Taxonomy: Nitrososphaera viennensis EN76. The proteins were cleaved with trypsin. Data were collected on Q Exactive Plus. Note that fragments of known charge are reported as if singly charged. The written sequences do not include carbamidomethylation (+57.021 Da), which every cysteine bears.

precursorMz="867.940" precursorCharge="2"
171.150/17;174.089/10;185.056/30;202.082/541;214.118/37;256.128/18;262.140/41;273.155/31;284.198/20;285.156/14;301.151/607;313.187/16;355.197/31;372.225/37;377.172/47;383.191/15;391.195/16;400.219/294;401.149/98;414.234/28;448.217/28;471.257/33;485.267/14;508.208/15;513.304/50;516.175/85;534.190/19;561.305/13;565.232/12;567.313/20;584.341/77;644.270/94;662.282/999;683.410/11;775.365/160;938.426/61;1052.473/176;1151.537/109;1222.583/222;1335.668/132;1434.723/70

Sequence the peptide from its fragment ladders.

The uncharged mass of the precursor at m/z 867.940 (2+) is 1733.865 Da.

y ions in order from the C-terminus, measured from water plus a proton (19.018):
y2 262.140: +243.122 = possibly D + K, or R + S
y4 508.208: +246.068 = possibly D + M
y5 565.232: +57.024 = G
y6 662.282: +97.050 = P
y7 775.365: +113.083 = L/I
y8 938.426: +163.061 = Y
y9 1052.473: +114.047 = N
y10 1151.537: +99.064 = V
y11 1222.583: +71.046 = A
y12 1335.668: +113.085 = L/I
y13 1434.723: +99.055 = V
Step from the last y ion to MH+: 300.15 = a gap (residues unknown)

b series, read from the N-terminus, beginning at a proton (1.007):
b2 202.082: +201.075 = possibly N + S
b3 301.151: +99.069 = V
b4 400.219: +99.068 = V
b5 513.304: +113.085 = L/I
b6 584.341: +71.037 = A
b7 683.410: +99.069 = V

Partial sequence: [201.075 Da]VVLAVNYLPG[246.068 Da][243.122 Da]. L stands for leucine or isoleucine, which have the same mass.

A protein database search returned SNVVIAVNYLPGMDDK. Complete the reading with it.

201.075 = SN (calculated 201.075)
246.068 = MD (calculated 246.067)
243.122 = DK (calculated 243.122)
Calculated mass 1733.866 Da; observed 1733.865 Da.

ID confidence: near certain
Ions assigned: 662.282 = y(6), 301.151 = b(3), 202.082 = b(2), 400.219 = b(4), 1222.583 = y(11), 1052.473 = y(9), 775.365 = y(7), 1335.668 = y(12), 1151.537 = y(10), 401.149 = int. PGMD, 644.270 = y(6)-H2O, 516.175 = int. PGMDD, 584.341 = b(6), 1434.723 = y(13), 938.426 = y(8), 513.304 = b(5), 262.140 = y(2), 214.118 = int. NV, 372.225 = a(4), 273.155 = a(3), 185.056 = b(2)-NH3, 448.217 = int. AVNY, 567.313 = b(6)-NH3, 284.198 = int. VIA, 391.195 = int. NYL, 313.187 = int. NVV, 508.208 = y(4), 383.191 = b(4)-NH3, 285.156 = int. AVN, 565.232 = y(5), 683.410 = b(7), 174.089 = a(2)